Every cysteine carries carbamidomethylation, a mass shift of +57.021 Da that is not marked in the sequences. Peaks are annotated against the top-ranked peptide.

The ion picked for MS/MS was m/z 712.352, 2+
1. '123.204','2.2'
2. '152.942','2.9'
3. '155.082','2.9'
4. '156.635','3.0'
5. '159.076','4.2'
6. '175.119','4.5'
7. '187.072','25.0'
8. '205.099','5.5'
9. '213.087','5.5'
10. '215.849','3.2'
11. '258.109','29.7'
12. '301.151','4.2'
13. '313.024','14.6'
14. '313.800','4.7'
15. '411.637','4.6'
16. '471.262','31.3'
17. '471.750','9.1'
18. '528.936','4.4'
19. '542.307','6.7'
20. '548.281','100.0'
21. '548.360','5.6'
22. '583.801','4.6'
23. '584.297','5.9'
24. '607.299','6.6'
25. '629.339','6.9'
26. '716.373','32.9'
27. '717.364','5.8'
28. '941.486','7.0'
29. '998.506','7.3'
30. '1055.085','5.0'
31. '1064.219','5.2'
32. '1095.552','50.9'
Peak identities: {"175.119": "y1", "542.307": "y5", "629.339": "y6", "716.373": "y7", "941.486": "y9", "998.506": "y10", "1095.552": "y11", "548.281": "y11^2", "583.801": "y12^2", "187.072": "b2", "258.109": "b3", "159.076": "a2", "155.082": "int(PG)"}
Best candidate: GEAAPGPQSSAPAQR [0.99]
Molecular formula: C58H94N20O22; Calculated monoisotopic mass: 1422.6852 Da; Intensity explained: 69%; From protein: Protein phosphatase 1 regulatory subunit 15A (PPP1R15A, O75807); Taxon: Homo sapiens; Residues the ladder does not order: G1-E2, P7-Q8, A11-Q14

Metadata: Organism(s): Homo sapiens. Digestion enzyme: trypsin. Fragmented using HCD.